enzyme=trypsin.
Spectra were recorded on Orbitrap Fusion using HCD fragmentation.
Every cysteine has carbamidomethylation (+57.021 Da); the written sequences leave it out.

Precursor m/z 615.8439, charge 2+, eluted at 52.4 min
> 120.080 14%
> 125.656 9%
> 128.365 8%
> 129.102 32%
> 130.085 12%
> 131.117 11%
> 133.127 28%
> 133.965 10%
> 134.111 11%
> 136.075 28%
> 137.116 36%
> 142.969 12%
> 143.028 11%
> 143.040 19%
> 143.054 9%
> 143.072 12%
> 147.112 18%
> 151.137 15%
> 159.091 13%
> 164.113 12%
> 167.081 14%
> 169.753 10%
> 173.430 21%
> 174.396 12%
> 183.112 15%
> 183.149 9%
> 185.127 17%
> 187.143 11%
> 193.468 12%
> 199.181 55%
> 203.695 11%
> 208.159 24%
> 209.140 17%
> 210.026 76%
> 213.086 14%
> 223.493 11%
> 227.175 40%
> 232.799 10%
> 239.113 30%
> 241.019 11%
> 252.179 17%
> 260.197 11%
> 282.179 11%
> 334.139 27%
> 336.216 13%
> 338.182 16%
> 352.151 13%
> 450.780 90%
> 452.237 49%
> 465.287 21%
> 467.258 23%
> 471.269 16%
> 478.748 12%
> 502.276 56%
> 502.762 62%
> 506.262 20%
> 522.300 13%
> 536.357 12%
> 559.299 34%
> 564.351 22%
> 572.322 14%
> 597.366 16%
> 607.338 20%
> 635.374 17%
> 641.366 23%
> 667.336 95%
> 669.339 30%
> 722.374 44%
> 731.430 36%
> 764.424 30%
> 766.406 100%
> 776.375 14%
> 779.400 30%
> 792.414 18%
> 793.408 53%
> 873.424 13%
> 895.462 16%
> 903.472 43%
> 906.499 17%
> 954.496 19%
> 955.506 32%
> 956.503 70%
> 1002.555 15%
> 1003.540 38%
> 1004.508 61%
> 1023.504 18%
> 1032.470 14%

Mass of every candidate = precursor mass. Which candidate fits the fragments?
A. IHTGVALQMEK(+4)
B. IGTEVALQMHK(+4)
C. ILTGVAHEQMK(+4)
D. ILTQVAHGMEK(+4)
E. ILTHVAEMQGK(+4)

Chosen: E (ILTHVAEMQGK(+4)). Matching b and y ions: 2 for A, 3 for B, 8 for C, 7 for D and 16 for E.

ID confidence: very strong, 99%
What each peak is: 766.406 -> y(7), 667.336 -> y(6), 502.762 -> y(9)++, 1004.508 -> y(9), 199.181 -> a(2), 452.237 -> y(8)++, 903.472 -> y(8), 227.175 -> b(2), 559.299 -> y(10)++, 764.424 -> b(7), 133.127 -> y(1)-H2O, 208.159 -> y(2), 467.258 -> y(4), 564.351 -> b(5), 465.287 -> b(4), 607.338 -> precursor-NH3++, 895.462 -> b(8), 338.182 -> internal THV, 151.137 -> y(1), 336.216 -> y(3), 536.357 -> a(5), 134.111 -> y(1)-NH3